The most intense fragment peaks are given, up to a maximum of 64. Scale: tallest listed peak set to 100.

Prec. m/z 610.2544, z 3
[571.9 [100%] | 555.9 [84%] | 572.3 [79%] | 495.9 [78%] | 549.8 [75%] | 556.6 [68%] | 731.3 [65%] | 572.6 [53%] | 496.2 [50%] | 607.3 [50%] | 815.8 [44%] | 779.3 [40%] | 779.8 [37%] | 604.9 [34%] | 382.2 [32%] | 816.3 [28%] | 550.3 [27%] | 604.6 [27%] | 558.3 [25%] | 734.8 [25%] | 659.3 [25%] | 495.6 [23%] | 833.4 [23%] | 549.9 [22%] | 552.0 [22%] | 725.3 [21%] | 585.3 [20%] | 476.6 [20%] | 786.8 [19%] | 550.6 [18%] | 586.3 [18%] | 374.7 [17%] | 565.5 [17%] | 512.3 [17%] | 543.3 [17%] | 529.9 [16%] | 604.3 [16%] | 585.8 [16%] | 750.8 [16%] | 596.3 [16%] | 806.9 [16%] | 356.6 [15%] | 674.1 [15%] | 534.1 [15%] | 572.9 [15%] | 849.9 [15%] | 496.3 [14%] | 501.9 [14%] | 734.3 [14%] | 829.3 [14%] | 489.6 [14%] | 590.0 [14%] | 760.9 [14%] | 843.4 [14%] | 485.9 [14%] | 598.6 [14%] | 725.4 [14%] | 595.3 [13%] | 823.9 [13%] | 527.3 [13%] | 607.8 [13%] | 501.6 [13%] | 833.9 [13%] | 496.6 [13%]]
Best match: DRGYDRGYDDRDYY
Certainty: strong
Modified residues: none
Molecular formula: C78H105N23O29
Monoisotopic mass: 1827.7449 Da
Precursor error: -1.9 ppm
Backbone bonds with an ion: 5 of 13
Order taken from the database: Y4-R6, G7-D9, D10-Y14
Explained peaks:
382.2	b(6)(2+)
549.8	b(9)(2+)
571.9	y(13)(3+)
607.3	b(5) or b(10)(2+)
731.3	y(5)
750.8	y(11)(2+)
779.3	y(12)(2+)

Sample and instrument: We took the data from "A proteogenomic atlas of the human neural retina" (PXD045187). Sample origin: Homo sapiens. The sample: material: neural retina; clinical group: healthy (no visual impairment). Peptides were generated by digestion with chymotrypsin. Recorded on timsTOF Pro 2. Fragment m/z values are accurate only to about 0.5.